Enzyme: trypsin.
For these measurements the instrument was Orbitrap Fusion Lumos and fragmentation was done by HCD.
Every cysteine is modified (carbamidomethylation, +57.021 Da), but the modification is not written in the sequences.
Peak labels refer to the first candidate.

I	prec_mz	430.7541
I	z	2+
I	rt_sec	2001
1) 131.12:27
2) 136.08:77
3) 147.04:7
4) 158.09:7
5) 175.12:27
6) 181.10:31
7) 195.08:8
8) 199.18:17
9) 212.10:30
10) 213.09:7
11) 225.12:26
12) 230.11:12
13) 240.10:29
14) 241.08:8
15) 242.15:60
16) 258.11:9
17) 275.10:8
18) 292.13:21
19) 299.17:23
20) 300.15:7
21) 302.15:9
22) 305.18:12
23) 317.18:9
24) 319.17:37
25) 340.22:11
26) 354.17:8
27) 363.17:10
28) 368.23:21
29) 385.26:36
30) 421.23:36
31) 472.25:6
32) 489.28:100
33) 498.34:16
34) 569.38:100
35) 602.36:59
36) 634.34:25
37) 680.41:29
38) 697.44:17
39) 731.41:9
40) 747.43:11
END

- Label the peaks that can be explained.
  175.12 (y1) | 385.26 (y3) | 498.34 (y4) | 569.38 (y5) | 697.44 (y6) | 292.13 (b2) | 363.17 (b3) | 158.09 (y1-NH3) | 368.23 (y3-NH3) | 680.41 (y6-NH3) | 275.10 (b2-NH3) | 136.08 (imm(Y))

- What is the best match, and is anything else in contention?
  YQAIPIR
Certainty: high, 99%
Runners-up: n/a